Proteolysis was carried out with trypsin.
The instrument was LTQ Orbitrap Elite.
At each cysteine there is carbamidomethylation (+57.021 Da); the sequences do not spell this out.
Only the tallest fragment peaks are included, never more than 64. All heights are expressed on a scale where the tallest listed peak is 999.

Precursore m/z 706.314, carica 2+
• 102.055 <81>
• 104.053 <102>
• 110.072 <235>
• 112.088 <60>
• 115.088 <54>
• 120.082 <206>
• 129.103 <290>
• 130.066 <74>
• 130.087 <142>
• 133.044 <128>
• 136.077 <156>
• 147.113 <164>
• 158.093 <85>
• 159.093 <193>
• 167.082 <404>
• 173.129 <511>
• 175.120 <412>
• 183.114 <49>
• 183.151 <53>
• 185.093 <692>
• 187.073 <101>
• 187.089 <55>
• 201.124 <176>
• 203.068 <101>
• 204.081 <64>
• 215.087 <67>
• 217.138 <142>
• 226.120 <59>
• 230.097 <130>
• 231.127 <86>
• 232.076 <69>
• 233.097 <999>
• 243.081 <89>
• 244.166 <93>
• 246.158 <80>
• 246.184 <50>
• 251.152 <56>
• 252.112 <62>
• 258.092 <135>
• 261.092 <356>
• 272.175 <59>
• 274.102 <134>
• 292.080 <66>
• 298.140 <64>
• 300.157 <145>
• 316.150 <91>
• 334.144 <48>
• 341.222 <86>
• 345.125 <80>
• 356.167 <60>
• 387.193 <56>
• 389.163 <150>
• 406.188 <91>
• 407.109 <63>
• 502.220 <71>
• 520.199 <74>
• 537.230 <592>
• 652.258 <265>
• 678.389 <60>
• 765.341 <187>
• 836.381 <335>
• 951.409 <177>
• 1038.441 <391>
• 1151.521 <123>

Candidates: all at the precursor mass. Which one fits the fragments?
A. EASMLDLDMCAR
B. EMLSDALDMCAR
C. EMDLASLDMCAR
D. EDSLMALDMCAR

It's B: EMLSDALDMCAR.

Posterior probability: 99%
Peaks accounted for: [(175.120, "y1"), (246.158, "y2"), (406.188, "y3"), (537.230, "y4"), (652.258, "y5"), (765.341, "y6"), (836.381, "y7"), (951.409, "y8"), (1038.441, "y9"), (1151.521, "y10"), (261.092, "b2"), (158.093, "y1-NH3"), (389.163, "y3-NH3"), (520.199, "y4-NH3"), (243.081, "b2-H2O"), (356.167, "b3-H2O"), (102.055, "a1"), (233.097, "a2"), (173.129, "int LS-CO"), (183.114, "int LS-H2O"), (187.073, "int DA"), (201.124, "int LS"), (203.068, "int SD"), (204.081, "int CA-CO"), (232.076, "int CA"), (292.080, "int MC"), (298.140, "int LSD-H2O"), (300.157, "int DAL"), (316.150, "int LSD"), (387.193, "int LSDA"), (407.109, "int DMC"), (104.053, "immonium M"), (112.088, "immonium R-NH3"), (133.044, "immonium C(cam)")]